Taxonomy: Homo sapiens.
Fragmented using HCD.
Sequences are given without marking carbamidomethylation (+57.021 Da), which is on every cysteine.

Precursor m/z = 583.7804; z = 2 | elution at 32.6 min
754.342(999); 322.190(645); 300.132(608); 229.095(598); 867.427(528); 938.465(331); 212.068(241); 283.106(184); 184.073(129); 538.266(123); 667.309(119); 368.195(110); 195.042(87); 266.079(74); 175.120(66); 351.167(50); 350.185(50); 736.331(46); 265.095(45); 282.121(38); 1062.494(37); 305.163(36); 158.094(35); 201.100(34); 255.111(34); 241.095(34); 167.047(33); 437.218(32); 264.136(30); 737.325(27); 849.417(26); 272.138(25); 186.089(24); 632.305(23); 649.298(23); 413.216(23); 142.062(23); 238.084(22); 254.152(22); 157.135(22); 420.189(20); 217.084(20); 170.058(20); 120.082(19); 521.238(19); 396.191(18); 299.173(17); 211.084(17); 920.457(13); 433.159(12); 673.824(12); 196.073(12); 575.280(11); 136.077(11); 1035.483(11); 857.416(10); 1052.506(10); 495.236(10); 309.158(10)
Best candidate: NNAISETDFR (99%)
Monoisotopic mass: 1165.5364 Da
Matched intensity: 84%
Bond coverage: 9 of 9
Organism: Homo sapiens
Order taken from the database: none
Fragment annotation: imm(F) at 120.082; y1-NH3 at 158.094; y1 at 175.120; int. NA at 186.089; a2 at 201.100; b2-H2O at 211.084; b2-NH3 at 212.068; int. SE at 217.084; b2 at 229.095; a3 at 272.138; b3-H2O at 282.121; b3-NH3 at 283.106; int. NAI at 299.173; b3 at 300.132; y2-NH3 at 305.163; y2 at 322.190; b4-NH3 at 396.191; b4 at 413.216; y3-NH3 at 420.189; int. SETD at 433.159; y3 at 437.218; y4-NH3 at 521.238; y4 at 538.266; y5-H2O at 649.298; y5 at 667.309; y6-H2O at 736.331; y6 at 754.342; y7-H2O at 849.417; y7 at 867.427; y8-H2O at 920.457; y8 at 938.465; y9-NH3 at 1035.483; y9 at 1052.506